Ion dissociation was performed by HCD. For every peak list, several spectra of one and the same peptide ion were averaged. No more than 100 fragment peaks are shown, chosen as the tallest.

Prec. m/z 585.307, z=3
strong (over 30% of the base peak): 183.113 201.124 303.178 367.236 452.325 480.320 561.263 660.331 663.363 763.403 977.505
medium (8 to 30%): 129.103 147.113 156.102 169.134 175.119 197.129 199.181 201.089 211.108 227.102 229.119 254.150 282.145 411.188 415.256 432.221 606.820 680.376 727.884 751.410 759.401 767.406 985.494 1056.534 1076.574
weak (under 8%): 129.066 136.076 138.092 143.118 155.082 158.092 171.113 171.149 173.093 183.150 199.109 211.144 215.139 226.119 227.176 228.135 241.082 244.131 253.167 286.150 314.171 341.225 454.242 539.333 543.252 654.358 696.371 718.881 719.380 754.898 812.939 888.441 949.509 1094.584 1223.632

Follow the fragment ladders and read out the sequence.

The precursor is at m/z 585.307, its charge is 3+, and its neutral mass is 1752.899 Da.

y ladder (C-terminus first), start = water + proton (19.018):
y1 175.119: +156.101 = R
y2 303.178: +128.059 = Q
y3 432.221: +129.043 = E
y4 561.263: +129.042 = E
y5 660.331: +99.068 = V
y6 759.401: +99.070 = V
y7 888.441: +129.040 = E
y8 985.494: +97.053 = P
y9 1056.534: +71.040 = A
From the last y ion to the whole peptide (MH+): 697.37 = unidentified residues

Beginning at a proton (1.007), read the b ions from the N-terminus:
b2 229.119: +228.112 = a gap consistent with D + L/I, or E + V, or M + P
b? 1094.584: +865.465 = unidentified residues

Given the precursor mass, the b ion at 229.119 and the y ion at 1056.534 break bonds that are 469.26 apart: unidentified residues

Partial sequence: <228.112><469.26>APEVVEEQR.

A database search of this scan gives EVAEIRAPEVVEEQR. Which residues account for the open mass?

EV weighs 228.111, for the gap of 228.112.
AEIR weighs 469.265, for the gap of 469.26.
Its calculated mass is 1752.901 Da, and the precursor gives 1752.899.

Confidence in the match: 0.99
Assignments:
143.118: internal VA-CO
158.092: y1-NH3
171.113: internal VA
173.093: internal AE-CO
175.119: y1
199.109: internal PE-CO
201.089: internal AE
201.124: a2
211.108: b2-H2O
227.102: internal PE
229.119: b2
282.145: b3-H2O
286.150: y2-NH3
303.178: y2
314.171: internal AEI
341.225: internal IRA
411.188: b4-H2O
432.221: y3
454.242: internal RAPE
543.252: y4-H2O
561.263: y4
606.820: y10++
654.358: y11-H2O++
660.331: y5
663.363: y11++
680.376: b6-H2O
718.881: y12-H2O++
719.380: y12-H2O++ isotope
727.884: y12++
751.410: b7-H2O
759.401: y6
763.403: y13++
812.939: y14++
888.441: y7
977.505: b9-H2O
985.494: y8
1056.534: y9
1076.574: b10-H2O
1094.584: b10